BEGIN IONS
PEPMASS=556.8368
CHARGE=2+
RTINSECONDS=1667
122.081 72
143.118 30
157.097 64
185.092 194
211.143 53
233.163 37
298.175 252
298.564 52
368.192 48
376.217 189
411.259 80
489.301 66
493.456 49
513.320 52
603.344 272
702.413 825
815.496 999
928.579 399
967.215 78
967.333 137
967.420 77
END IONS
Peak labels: 376.217: y4; 489.301: y5 +L; 603.344: y6 +N; 702.413: y7 +V; 815.496: y8 +L; 928.579: y9 +I; 513.320: y10(2+) +P; 185.092: b2 +SP; 298.175: b3 +I; 411.259: b4 +L; 157.097: a2; 211.143: internal-PI
Peptide matches:
- SPILVNLSAAK, probability 99%
Theoretical neutral mass: 1111.6601 Da | Mass error: -1.0 ppm | Explained intensity: 86% | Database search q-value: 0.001 | Species: Spironucleus salmonicida | Residues the ladder does not order: S8-K11

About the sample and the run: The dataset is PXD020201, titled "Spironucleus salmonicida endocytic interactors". Species sampled: Spironucleus salmonicida. Sample details: extract: native anti-HA co-immunoprecipitation eluate. The protease here was trypsin. The experiment used Orbitrap Fusion Lumos as its mass spectrometer.